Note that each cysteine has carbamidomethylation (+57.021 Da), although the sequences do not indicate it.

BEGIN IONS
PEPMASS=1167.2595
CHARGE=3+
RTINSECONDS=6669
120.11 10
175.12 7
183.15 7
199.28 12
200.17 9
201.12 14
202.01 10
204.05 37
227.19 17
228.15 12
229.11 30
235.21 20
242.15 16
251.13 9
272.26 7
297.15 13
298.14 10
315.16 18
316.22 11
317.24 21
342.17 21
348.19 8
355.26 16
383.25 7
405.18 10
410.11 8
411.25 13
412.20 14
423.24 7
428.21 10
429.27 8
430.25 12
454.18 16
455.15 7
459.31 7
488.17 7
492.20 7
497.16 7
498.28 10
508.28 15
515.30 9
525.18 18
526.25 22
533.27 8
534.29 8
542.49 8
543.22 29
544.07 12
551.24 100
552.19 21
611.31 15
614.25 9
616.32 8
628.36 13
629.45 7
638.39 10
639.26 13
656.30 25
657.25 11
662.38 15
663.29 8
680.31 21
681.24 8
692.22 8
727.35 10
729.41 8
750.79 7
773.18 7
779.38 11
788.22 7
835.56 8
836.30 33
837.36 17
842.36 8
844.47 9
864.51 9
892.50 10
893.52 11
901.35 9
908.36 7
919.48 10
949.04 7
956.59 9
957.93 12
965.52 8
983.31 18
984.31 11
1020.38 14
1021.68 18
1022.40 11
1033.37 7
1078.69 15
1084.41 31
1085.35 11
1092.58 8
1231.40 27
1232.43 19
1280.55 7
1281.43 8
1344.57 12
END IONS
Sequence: LDLSNIADTEEDRDTLLQLLFTM[Oxidation]GVEPHIGK
Certainty: 0.99
Competing matches: nothing close
Mods: oxidation on M23
Theoretical neutral mass: 3498.7552 Da
Share of listed intensity explained: 53%
Bond coverage: 21 of 30
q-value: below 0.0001
Neutral mass: 3498.757 Da
Ion assignments:
y2	204.05
y3	317.24
y4	454.18
y5	551.24
y6	680.31
y7	779.38
y8	836.30
y9	983.31
y9++	492.20
y10	1084.41
y11	1231.40
y11++	616.32
y12	1344.57
y19++	1092.58
b2	229.11
b3	342.17
b5	543.22
b6	656.30
b7	727.35
b8	842.36
b16++	901.35
b17++	957.93
b18++	1022.40
b19++	1078.69
y5-H2O	533.27
y9-H2O	965.52
b5-H2O	525.18
b6-NH3	639.26
b16-H2O++	892.50
a2	201.12
imm F	120.11
b5 M+1	544.07
y5 M+1	552.19
b6 M+1	657.25
y6 M+1	681.24
y8 M+1	837.36
y9 M+1	984.31
y10 M+1	1085.35
y11 M+1	1232.43

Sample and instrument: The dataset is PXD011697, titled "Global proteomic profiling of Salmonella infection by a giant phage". The specimen is from Salmonella phage SPN3US. Recorded for this sample: material: cells; medium: M9CA medium with glucose. Peptides were generated by digestion with trypsin. Data were collected on Orbitrap Fusion Lumos. Expect fragment mass errors of up to 0.5 m/z.